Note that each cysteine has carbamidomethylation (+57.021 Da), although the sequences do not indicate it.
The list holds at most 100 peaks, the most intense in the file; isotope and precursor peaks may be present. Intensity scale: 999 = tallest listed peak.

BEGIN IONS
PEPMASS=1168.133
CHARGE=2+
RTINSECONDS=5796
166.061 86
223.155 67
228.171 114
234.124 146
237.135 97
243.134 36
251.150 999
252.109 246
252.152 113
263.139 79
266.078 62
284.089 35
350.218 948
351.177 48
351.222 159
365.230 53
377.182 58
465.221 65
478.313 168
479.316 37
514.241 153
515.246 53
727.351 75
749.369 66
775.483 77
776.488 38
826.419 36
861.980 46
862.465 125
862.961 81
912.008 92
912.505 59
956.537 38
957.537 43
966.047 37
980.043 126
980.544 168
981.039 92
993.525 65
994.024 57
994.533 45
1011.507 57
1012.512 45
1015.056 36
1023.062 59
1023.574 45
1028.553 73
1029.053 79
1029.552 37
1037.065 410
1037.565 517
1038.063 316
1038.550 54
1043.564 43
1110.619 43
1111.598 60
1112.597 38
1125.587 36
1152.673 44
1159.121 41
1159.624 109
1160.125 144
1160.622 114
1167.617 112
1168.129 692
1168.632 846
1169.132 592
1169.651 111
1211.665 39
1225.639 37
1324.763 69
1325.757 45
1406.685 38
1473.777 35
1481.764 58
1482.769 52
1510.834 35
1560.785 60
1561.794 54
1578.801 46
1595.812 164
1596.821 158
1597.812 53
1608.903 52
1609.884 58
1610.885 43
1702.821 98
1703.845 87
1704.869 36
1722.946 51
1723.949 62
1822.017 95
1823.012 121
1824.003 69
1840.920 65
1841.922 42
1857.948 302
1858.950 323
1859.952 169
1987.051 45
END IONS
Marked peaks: y_2 (263.139), y_3 (377.182), y_4 (514.241), y_6 (727.351), y_7 (826.419), y_9 (1011.507), y_11 (1225.639), y_14 (1560.785), y_17 (1857.948), y_18(2+) (993.525), y_20(2+) (1111.598), b_2 (251.150), b_3 (350.218), b_4 (478.313), b_7 (775.483), b_10 (1110.619), b_11 (1211.665), b_12 (1324.763), b_15 (1608.903), b_16 (1722.946), b_16(2+) (861.980), b_17 (1822.017), b_18(2+) (980.043), b_19(2+) (1037.065), y_17-NH3 (1840.920), b_19-NH3(2+) (1028.553), a_2 (223.155), precursor-H2O(2+) (1159.121), precursor-NH3(2+) (1159.624), precursor(2+) (1168.129), internal-VK (228.171), internal-HV (237.135), internal-HN (252.109), internal-NVH (351.177), internal-HVK (365.230), internal-NVHN (465.221), b_2 isotope (252.152), b_3 isotope (351.222), b_4 isotope (479.316), y_4 isotope (515.246), b_7 isotope (776.488), b_18(2+) isotope (980.544), b_18(2+) 2nd isotope (981.039), y_18(2+) isotope (994.024), y_18(2+) 2nd isotope (994.533), y_9 isotope (1012.512), b_19-NH3(2+) isotope (1029.053), b_19-NH3(2+) 2nd isotope (1029.552), b_19(2+) isotope (1037.565), b_19(2+) 2nd isotope (1038.063), precursor-NH3(2+) isotope (1160.125), precursor-NH3(2+) 2nd isotope (1160.622), precursor(2+) isotope (1168.632), precursor(2+) 2nd isotope (1169.132), b_12 isotope (1325.757), y_14 isotope (1561.794), b_16 isotope (1723.949), b_17 isotope (1823.012), b_17 2nd isotope (1824.003), y_17-NH3 isotope (1841.922), y_17 isotope (1858.950), y_17 2nd isotope (1859.952)
Top hit: LHVKPSISTFTLGQVNVHNPF (confidence 99%)
Modified residues: none
Intensity explained: 80%
Bonds covered: 14 of 20
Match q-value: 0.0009
Species: Nematostella vectensis
Precursor neutral mass: 2334.251 Da
Specificity: one end was not made by the enzyme
Stretches of unproven order: P5-I7, S8-F10, G13-Q14, P20-F21

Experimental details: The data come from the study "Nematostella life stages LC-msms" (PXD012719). The sample was obtained from Nematostella vectensis. The study compares proteomes, especially toxin abundances, across life stages of the sea anemone Nematostella vectensis. Unfertilized eggs (4 replicates) were re-run separately from other stages to avoid carry-over of abundant adult toxins, and one adult female sample was re-run for comparability with the earlier dataset. The proteins had been digested by trypsin. Mass spectrometer: Q Exactive. Fragmentation method: HCD.